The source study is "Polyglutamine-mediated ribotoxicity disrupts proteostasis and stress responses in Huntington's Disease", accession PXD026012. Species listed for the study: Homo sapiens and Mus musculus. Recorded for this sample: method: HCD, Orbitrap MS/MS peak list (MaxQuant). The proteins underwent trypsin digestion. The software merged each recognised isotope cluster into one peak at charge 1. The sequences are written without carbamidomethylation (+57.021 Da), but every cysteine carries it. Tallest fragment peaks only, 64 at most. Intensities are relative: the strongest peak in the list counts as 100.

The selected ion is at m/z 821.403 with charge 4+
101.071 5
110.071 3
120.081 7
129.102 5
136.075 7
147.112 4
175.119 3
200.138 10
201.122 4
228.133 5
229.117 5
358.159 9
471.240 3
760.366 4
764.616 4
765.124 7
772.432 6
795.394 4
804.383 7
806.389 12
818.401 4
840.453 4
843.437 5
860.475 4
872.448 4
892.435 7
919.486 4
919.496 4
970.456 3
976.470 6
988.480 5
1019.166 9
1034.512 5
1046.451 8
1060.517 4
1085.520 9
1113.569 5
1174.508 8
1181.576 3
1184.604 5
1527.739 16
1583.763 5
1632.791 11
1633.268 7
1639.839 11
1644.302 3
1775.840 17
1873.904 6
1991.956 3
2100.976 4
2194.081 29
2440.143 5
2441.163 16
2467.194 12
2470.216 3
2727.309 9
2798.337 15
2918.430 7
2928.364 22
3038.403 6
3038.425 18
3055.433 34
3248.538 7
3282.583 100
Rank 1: VEHINLHPELDGQEYVVEFDFPGKDSIR
Reliability: highly likely, 90%
Other contenders: none close
Modifications: none | Monoisotopic mass: 3281.5993 Da | Bonds covered: 10 of 27 | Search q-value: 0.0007 | Observed mass: 3281.583 Da
Labelled peaks:
175.119	y1
772.432	y7
919.496	y8
1034.512	y9
1181.576	y10
2100.976	y18
2440.143	y21
1527.739	y26 2+
229.117	b2
843.437	b7
806.389	b14 2+
1873.904	b16
892.435	y15-NH3 2+
1583.763	y27-NH3 2+
201.122	a2
3282.583	p
101.071	Imm-Q
110.071	Imm-H
120.081	Imm-F
136.075	Imm-Y